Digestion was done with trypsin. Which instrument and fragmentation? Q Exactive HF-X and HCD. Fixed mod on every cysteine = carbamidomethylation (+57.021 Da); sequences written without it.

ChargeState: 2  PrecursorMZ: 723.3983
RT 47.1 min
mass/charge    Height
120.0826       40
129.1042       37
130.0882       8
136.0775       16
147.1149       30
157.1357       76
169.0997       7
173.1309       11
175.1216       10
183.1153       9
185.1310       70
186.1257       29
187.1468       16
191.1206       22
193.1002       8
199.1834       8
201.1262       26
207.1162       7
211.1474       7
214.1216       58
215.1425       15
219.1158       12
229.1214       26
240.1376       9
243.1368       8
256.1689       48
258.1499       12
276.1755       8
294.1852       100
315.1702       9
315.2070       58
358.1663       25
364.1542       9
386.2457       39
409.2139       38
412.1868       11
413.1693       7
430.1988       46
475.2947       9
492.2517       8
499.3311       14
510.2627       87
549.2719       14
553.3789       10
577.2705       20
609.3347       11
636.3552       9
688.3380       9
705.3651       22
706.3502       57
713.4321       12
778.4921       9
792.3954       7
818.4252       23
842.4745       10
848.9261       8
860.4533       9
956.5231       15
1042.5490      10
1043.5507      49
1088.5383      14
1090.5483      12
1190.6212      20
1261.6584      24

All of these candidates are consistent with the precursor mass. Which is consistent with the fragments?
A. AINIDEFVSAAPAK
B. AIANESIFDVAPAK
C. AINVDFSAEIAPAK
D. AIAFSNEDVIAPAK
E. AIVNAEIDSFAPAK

D

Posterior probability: 99%
Peak annotations: 120.0826 -> immonium F | 129.1042 -> y1-H2O | 130.0882 -> y1-NH3 | 147.1149 -> y1 | 157.1357 -> a2 | 185.1310 -> b2 | 201.1262 -> y2-NH3 | 240.1376 -> internal APA | 256.1689 -> b3 | 315.2070 -> y3 | 386.2457 -> y4 | 499.3311 -> y5 | 713.4321 -> y7 | 842.4745 -> y8 | 956.5231 -> y9 | 1043.5507 -> y10 | 1190.6212 -> y11 | 1261.6584 -> y12